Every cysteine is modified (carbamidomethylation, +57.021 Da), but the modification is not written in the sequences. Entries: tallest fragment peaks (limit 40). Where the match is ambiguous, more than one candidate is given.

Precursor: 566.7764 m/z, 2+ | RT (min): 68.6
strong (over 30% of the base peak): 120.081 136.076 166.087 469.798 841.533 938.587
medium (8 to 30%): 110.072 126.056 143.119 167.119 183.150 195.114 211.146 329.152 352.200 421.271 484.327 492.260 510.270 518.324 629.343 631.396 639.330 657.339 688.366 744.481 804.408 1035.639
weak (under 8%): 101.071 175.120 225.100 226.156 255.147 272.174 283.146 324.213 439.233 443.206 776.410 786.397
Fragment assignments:
y1 +F 166.087
y2 +Y 329.152
b3 +TIH 352.200
b4 +S 439.233
b5 +A 510.270
b6 +F 657.339
b7 +F 804.408
b5-H2O 492.260
b6-H2O 639.330
b7-H2O 786.397
a6 629.343
a7 776.410
internal-HS 225.100
internal-HSAF 443.206
immonium H 110.072
immonium F 120.081
immonium Y 136.076
Best hit: TIHSAFFYF (confidence 0.99)
Formula: C58H73N11O13
Precursor mass error: -0.6 ppm
Share of listed intensity explained: 47%
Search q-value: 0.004
Protein match: Alpha-1-acid glycoprotein (ORM1, A0A6J2EPK7)
Position in protein: 61-69
Taxon: Zalophus californianus

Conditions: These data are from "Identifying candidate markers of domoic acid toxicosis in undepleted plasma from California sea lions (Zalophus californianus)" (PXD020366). Sample organism: Zalophus californianus. The sample: material: plasma, undepleted. The digestion used trypsin. The mass spectrometer was Orbitrap Fusion Lumos.